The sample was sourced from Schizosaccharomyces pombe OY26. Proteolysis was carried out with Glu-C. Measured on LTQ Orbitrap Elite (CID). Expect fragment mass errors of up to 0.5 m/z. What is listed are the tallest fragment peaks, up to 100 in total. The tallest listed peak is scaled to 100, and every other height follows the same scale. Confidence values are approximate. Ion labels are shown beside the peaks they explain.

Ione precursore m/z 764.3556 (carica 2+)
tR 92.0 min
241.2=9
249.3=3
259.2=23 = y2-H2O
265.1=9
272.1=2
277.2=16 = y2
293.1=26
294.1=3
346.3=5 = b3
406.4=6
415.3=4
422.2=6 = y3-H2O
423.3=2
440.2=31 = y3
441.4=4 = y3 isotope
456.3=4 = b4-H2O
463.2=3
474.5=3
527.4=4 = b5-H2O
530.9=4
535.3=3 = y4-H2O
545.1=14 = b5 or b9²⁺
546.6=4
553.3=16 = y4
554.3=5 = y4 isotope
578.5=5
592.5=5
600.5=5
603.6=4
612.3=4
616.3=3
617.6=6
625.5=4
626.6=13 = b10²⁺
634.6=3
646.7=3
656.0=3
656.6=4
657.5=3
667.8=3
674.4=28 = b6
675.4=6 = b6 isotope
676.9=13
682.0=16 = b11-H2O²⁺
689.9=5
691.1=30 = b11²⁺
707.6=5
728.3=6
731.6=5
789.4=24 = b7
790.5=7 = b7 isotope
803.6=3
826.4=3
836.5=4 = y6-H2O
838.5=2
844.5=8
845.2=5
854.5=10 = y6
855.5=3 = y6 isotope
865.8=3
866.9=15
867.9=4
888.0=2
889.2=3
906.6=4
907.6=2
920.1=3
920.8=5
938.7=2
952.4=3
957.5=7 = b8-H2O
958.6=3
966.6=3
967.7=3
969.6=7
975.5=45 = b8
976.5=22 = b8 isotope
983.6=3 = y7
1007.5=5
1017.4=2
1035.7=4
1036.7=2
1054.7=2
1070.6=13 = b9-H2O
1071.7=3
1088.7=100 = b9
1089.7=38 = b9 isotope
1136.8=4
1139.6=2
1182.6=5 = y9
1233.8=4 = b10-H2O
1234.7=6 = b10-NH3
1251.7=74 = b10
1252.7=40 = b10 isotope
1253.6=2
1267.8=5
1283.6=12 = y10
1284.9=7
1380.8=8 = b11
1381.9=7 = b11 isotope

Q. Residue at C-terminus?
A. Glutamate, written E.

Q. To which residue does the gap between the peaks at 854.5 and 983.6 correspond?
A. The gap amounts to 129.1; the matching residue is glutamate (E) at residue mass 129.0.

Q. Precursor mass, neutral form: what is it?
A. The m/z less the proton mass (1.00728), all multiplied by 2, is 1526.697 Da.

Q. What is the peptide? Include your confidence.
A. MLTKAEDWLYEE
Certainty: 0.99

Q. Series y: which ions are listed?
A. y2, y3, y4, y6, y7, y9 and y10.